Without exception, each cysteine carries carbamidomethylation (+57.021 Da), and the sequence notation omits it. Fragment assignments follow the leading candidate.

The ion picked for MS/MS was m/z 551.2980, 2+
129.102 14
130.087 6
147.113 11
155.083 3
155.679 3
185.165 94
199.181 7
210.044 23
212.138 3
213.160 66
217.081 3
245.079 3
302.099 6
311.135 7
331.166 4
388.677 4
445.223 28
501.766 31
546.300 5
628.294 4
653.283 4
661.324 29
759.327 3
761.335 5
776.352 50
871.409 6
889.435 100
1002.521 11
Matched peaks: y1-18 at 129.102, y1-17 at 130.087, y1 at 147.113, a2 at 185.165, b2 at 213.160, y5^2 at 331.166, y6^2 at 388.677, y7^2 at 445.223, y8^2 at 501.766, y4 at 546.300, y5 at 661.324, y6-17 at 759.327, y6 at 776.352, y7 at 889.435, y8 at 1002.521
Interpretation: VLIDDRNEK - secure
Molecular formula: C46H80N14O17; Theoretical neutral mass: 1100.5826 Da; Mass error: -1.0 ppm; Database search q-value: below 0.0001; Protein: Threonine--tRNA ligase (thrS, A0A3Q8C9X4); Residues: 575-583; Taxon: Liquorilactobacillus hordei; Precursor neutral mass: 1100.581 Da; Residues whose order the peaks leave open: R6-E8

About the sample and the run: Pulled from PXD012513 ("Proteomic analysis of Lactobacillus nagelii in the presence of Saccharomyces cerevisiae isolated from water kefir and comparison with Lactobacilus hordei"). Label-free proteomics of water kefir lactic acid bacteria (Lactobacillus nagelii and Lactobacillus hordei) grown alone or in co-culture with Saccharomyces cerevisiae, to predict metabolic exchange between bacteria and yeast. Cultures were grown in water kefir medium for 10 h in triplicate; this dataset holds a single-culture L. hordei run. Cleaved with trypsin. Data were collected with HCD fragmentation on Q Exactive HF.